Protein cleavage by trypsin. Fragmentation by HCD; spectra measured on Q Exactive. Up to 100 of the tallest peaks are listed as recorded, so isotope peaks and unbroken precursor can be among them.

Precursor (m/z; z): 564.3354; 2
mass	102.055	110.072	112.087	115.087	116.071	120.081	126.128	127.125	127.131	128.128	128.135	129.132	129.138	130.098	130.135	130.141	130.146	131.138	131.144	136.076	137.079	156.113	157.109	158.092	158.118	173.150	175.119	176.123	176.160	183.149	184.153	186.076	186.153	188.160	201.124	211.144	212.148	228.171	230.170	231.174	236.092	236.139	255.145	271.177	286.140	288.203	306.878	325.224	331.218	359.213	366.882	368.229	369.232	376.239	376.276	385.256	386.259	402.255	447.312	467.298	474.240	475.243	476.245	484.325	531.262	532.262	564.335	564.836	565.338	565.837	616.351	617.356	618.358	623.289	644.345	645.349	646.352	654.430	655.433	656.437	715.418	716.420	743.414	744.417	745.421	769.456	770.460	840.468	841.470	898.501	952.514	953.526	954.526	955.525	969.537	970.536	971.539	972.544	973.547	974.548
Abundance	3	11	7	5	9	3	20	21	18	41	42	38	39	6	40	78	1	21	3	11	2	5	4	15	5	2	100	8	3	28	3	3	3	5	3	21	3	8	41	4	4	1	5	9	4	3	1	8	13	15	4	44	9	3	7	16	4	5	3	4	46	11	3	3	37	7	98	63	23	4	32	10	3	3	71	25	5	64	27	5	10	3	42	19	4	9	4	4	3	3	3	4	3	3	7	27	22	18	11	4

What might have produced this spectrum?
[TMT6plex]-EDGIVPLR
P(correct): 99%

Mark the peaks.
102.055 is immonium E; 112.087 is immonium R-NH3; 126.128 is tag reporter; 127.125 is tag reporter; 127.131 is tag reporter; 128.128 is tag reporter; 128.135 is tag reporter; 129.132 is tag reporter; 129.138 is tag reporter; 130.135 is tag reporter; 130.141 is tag reporter; 130.146 is tag reporter; 131.138 is tag reporter; 131.144 is tag reporter; 157.109 is y1-H2O; 158.092 is y1-NH3; 175.119 is y1; 176.123 is y1 M+1; 183.149 is int PL-CO; 184.153 is int PL-CO M+1; 211.144 is int PL; 212.148 is int PL M+1; 230.170 is cleaved tag; 231.174 is cleaved tag M+1; 271.177 is y2-NH3; 286.140 is int DGI; 288.203 is y2; 331.218 is a1; 359.213 is b1; 368.229 is y3-NH3; 369.232 is y3-NH3 M+1; 385.256 is y3; 386.259 is y3 M+1; 467.298 is y4-NH3; 474.240 is b2; 475.243 is b2 M+1; 476.245 is b2 M+2; 484.325 is y4; 531.262 is b3; 532.262 is b3 M+1; 564.335 is prec++; 564.836 is prec++ M+1; 565.338 is prec++ M+2; 565.837 is prec++ M+3; 616.351 is a4; 617.356 is a4 M+1; 618.358 is a4 M+2; 644.345 is b4; 645.349 is b4 M+1; 646.352 is b4 M+2; 654.430 is y6; 655.433 is y6 M+1; 656.437 is y6 M+2; 715.418 is a5; 716.420 is a5 M+1; 743.414 is b5; 744.417 is b5 M+1; 745.421 is b5 M+2; 769.456 is y7; 770.460 is y7 M+1; 840.468 is b6; 841.470 is b6 M+1

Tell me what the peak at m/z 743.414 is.
The annotation at m/z 743.414 is b5, which stands for the first 5 residues (EDGIV), charge 1+.